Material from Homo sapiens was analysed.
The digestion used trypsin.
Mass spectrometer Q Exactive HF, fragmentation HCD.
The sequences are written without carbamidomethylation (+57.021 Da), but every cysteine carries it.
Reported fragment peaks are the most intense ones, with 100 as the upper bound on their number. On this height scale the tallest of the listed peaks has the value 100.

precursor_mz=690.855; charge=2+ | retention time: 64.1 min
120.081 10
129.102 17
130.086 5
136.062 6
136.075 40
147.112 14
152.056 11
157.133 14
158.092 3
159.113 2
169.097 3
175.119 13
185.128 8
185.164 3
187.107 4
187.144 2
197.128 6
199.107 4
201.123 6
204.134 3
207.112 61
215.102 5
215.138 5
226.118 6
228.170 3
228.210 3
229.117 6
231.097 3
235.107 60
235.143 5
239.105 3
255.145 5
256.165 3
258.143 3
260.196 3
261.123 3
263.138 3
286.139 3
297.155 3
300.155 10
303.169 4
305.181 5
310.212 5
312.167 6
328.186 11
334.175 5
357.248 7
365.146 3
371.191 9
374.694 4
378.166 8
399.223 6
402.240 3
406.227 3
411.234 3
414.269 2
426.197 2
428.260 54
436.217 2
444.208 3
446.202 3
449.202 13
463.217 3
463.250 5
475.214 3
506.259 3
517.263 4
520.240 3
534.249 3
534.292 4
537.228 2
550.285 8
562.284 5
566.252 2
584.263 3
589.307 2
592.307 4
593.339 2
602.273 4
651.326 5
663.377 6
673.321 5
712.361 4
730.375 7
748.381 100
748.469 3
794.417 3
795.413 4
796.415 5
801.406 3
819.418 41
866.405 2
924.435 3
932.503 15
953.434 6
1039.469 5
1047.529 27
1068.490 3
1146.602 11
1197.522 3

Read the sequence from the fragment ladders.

The neutral mass is 1379.695 Da for the 2+ precursor at m/z 690.855.

The y series goes from the C-terminus, and its starting value is water plus a proton (19.018):
y1 147.112: +128.094 = K
y3 305.181: +158.069 = maybe A + S, or G + T; order not shown
y4 406.227: +101.046 = T
y5 463.250: +57.023 = G
y6 550.285: +87.035 = S
y7 651.326: +101.041 = T
y8 748.381: +97.055 = P
y9 819.418: +71.037 = A
y10 932.503: +113.085 = L/I
y11 1047.529: +115.026 = D
y12 1146.602: +99.073 = V
Delta mass, final y ion to intact peptide (MH+): 234.10 = maybe A + Y, or F + S, or H + P; order not shown

b-ion ladder, read starting at the N-terminus, from a single proton (1.007):
b2 235.107: +234.100 = maybe A + Y, or F + S, or H + P; order not shown
b3 334.175: +99.068 = V
b4 449.202: +115.027 = D
b5 562.284: +113.082 = L/I
b7 730.375: +168.091 = maybe A + P; order not shown

So far the sequence reads (234.100 Da)VDLAPTSGT(158.069 Da)K, with masses in place of the unread parts. L = Leu or Ile.

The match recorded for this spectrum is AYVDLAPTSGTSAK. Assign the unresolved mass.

Gap 234.100 -> AY (234.100)
Gap 158.069 -> SA (158.069)
The peptide's calculated mass is 1379.693 Da.

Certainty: 99%
Fragment ions: 147.11 (y1), 305.18 (y3), 406.23 (y4), 463.25 (y5), 550.29 (y6), 651.33 (y7), 748.38 (y8), 374.69 (y8++), 819.42 (y9), 932.50 (y10), 1047.53 (y11), 1146.60 (y12), 235.11 (b2), 334.18 (b3), 449.20 (b4), 562.28 (b5), 730.38 (b7), 129.10 (y1-H2O), 130.09 (y1-NH3), 201.12 (y2-NH3), 801.41 (y9-H2O), 712.36 (b7-H2O), 207.11 (a2), 534.29 (a5), 157.13 (int(LA-CO)), 169.10 (int(AP)), 185.13 (int(LA)), 187.11 (int(VD-CO)), 199.11 (int(PT)), 215.10 (int(VD)), 229.12 (int(DL)), 235.14 (int(YV-CO)), 263.14 (int(YV)), 286.14 (int(PTS)), 300.16 (int(DLA)), 328.19 (int(VDL)), 378.17 (int(YVD)), 399.22 (int(VDLA)), 444.21 (int(PTSGT)), 136.08 (Y immonium)